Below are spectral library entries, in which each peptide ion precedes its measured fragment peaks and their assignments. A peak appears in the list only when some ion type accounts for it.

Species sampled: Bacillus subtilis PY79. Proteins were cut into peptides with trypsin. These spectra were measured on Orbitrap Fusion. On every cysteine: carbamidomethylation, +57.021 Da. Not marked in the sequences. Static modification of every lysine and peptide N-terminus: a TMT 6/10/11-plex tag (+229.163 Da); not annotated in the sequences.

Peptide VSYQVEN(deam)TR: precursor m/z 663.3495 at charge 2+
<pre>
136.076 [6] <imm. Y>
158.093 [7] <y1-17>
175.119 [20] <y1>
230.171 [78] <cleaved tag>
259.141 [9] <y2-17>
276.167 [100] <y2>
301.245 [17] <a1>
329.240 [18] <b1>
398.260 [5] <b2-18>
416.272 [14] <b2>
551.341 [7] <a3>
579.336 [17] <b3>
679.400 [9] <a4>
707.395 [37] <b4>
806.464 [13] <b5>
935.508 [8] <b6>
997.464 [20] <y8>
1050.534 [31] <b7>
</pre>
Est. probability: 99%